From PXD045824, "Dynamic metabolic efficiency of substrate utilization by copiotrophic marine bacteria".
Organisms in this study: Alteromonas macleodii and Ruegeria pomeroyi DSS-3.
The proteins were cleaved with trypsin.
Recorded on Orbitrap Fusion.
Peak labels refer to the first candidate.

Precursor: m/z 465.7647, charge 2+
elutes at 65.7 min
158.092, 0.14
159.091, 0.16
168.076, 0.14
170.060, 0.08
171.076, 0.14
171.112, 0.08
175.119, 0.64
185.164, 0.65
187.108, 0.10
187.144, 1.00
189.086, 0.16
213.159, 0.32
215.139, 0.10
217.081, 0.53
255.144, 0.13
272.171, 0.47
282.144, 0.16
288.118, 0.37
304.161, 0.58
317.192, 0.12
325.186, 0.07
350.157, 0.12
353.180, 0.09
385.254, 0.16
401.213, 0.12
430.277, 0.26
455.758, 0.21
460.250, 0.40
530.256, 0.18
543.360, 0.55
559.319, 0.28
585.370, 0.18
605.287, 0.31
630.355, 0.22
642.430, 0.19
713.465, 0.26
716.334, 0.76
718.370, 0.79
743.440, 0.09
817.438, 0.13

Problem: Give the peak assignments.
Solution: y1 = 175.119 | y2 = 304.161 | y5 = 605.287 | y6 = 718.370 | y7 = 817.438 | b2 = 213.159 | y1-NH3 = 158.092 | a2 = 185.164

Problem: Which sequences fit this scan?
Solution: IVLSVDER - high, 99%
Further peaks fit a co-eluting peptide: QGLAVGLDR/2 at m/z 464.76, with y4 = 460.250 | y5 = 559.319 | y6 = 630.355 | y7 = 743.440